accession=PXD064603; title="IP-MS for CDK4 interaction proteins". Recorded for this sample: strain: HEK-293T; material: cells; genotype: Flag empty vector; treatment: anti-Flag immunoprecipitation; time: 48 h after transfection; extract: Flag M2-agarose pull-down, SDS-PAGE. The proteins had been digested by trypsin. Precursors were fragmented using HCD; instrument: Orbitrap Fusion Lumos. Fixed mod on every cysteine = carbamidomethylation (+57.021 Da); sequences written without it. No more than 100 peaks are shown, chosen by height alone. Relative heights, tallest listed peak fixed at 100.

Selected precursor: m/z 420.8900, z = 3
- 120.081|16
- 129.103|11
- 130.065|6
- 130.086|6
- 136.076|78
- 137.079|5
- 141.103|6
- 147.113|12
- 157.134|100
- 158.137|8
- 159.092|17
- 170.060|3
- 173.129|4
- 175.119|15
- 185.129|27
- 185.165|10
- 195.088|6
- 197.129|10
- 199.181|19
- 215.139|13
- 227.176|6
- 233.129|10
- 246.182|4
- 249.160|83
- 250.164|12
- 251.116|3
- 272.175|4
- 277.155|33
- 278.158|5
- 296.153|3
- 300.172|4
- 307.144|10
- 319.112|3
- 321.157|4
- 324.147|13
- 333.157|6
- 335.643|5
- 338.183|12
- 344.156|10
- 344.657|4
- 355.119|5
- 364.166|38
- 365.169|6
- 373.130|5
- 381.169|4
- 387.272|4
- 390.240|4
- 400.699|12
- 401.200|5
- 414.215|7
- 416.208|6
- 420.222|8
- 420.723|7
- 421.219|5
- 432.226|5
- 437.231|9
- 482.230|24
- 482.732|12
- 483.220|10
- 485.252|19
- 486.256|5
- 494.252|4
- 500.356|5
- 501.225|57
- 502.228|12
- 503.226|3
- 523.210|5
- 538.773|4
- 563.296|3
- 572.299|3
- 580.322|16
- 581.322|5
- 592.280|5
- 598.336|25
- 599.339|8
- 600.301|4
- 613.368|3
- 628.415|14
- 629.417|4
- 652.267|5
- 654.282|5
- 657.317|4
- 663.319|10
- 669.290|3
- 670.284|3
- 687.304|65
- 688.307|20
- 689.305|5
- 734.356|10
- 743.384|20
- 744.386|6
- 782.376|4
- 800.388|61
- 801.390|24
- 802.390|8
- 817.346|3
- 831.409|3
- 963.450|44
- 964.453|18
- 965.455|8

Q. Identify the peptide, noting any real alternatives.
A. ALIYLWHGCK 99%

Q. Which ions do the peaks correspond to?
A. 157.134 [a2], 249.160 [int(IY-CO)], 136.076 [immonium Y], 687.304 [y5], 800.388 [y6], 501.225 [y4], 963.450 [y7], 364.166 [y3], 277.155 [int(IY)], 185.129 [b2], 482.230 [y7++], 801.390 [y6 M+1], 688.307 [y5 M+1], 199.181 [int(LI-CO)], 964.453 [y7 M+1], 159.092 [immonium W], 324.147 [int(WH)], 502.228 [y4 M+1], 400.699 [y6++], 250.164 [int(IY-CO) M+1], 482.732 [y7++ M+1], 147.113 [y1], 129.103 [y1-H2O], 307.144 [y2], 344.156 [y5++], 437.231 [int(LWH)], 965.455 [y7 M+2], 802.390 [y6 M+2], 158.137 [a2 M+1], 130.086 [y1-NH3], 365.169 [y3 M+1], 227.176 [int(LI)], 195.088 [int(HG)], 278.158 [int(IY) M+1], 689.305 [y5 M+2], 401.200 [y6++ M+1], 335.643 [y5-NH3++], 137.079 [immonium Y M+1], 355.119 [int(HGC)], 272.175 [int(LW-CO)], 344.657 [y5++ M+1], 381.169 [int(WHG)], 390.240 [int(LIY)], 494.252 [int(LWHG)], 300.172 [int(LW)], 538.773 [y8++], 251.116 [y4++], 670.284 [y5-NH3], 296.153 [int(WH-CO)]

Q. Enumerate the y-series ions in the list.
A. y1, y2, y3, y4, y5, y6, y7 and y8.

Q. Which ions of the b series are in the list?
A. b2.

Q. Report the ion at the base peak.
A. m/z 157.134 is a2: the first 2 residues (AL), charge 1+, minus CO.